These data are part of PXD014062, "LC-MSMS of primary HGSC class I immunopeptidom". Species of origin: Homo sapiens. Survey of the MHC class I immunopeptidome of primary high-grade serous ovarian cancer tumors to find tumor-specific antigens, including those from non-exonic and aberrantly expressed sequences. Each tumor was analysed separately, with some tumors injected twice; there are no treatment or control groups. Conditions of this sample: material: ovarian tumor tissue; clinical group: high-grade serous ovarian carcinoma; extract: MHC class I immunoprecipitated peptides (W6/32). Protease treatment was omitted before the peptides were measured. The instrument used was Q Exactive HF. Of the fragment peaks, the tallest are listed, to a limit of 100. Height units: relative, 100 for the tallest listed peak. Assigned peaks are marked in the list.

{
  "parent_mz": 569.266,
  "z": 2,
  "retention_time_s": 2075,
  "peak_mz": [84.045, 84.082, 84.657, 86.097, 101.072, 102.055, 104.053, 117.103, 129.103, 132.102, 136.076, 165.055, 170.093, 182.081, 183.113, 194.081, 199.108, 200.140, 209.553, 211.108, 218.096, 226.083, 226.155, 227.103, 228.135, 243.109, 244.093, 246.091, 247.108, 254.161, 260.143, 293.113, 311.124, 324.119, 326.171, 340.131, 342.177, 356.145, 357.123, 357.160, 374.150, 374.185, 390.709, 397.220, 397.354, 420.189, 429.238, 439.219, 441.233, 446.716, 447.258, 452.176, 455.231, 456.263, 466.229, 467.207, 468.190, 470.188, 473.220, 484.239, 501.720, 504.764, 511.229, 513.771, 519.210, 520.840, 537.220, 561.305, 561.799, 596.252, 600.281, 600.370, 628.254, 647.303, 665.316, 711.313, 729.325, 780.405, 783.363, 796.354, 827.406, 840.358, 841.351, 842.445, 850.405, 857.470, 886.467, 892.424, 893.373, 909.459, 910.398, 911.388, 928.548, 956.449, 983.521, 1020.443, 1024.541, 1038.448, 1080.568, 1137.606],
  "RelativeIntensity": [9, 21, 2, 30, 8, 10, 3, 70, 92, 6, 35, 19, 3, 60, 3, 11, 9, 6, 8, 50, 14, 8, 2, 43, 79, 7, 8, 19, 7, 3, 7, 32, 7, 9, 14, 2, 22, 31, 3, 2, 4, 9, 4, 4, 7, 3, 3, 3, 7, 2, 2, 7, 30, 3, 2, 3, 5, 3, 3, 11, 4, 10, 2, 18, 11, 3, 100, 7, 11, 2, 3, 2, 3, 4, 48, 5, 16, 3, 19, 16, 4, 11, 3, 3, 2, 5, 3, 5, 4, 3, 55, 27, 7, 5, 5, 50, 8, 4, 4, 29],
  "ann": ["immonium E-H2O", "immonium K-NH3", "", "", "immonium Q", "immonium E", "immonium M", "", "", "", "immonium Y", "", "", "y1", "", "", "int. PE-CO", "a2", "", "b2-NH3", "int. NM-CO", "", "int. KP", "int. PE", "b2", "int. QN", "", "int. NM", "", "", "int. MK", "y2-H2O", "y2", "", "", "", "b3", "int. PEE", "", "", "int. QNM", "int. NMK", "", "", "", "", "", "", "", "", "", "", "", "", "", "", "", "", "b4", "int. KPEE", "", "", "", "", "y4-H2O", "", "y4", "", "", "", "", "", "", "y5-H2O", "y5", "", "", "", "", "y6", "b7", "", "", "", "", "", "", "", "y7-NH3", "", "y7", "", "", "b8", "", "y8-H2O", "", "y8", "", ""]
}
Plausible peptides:
1. VQNMKPEEY [near certain]
Bonds covered: 7 of 8
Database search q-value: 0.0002
Species: Homo sapiens
Precursor neutral mass: 1136.517 Da
Order not fixed by the main ion series: P6-E7